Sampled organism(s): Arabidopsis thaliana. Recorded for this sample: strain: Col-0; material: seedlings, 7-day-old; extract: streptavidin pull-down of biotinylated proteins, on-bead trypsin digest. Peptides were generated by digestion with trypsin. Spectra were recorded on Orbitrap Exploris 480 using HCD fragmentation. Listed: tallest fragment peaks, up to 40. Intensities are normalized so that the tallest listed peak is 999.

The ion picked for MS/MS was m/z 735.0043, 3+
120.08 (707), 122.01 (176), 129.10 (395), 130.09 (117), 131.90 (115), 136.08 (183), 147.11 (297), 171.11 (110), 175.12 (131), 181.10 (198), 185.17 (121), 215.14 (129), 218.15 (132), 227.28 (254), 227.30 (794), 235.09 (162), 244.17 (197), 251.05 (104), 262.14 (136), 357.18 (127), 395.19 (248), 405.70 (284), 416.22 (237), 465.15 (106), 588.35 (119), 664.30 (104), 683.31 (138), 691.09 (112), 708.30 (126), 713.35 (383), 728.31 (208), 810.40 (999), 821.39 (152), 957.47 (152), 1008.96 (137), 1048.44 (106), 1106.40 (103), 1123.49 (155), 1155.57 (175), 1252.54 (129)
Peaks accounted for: y1 (147.11); y2 (262.14); y4 (416.22); y7 (713.35); y7^2+ (357.18); y8 (810.40); y8^2+ (405.70); y9 (957.47); y11 (1155.57); b4 (465.15); b9 (1048.44); y1-H2O (129.10); y1-NH3 (130.09); a2 (235.09); int(PPAE) (395.19); imm. F (120.08)
Proposed peptide: LC(mmts)SDINDQLPTFPPAEPGDK (confidence 0.90)
Mods: methylthio (MMTS) blocking on C2
Molecular formula: C95H147N23O33S2
Error: -2.8 ppm
Matched intensity: 53%
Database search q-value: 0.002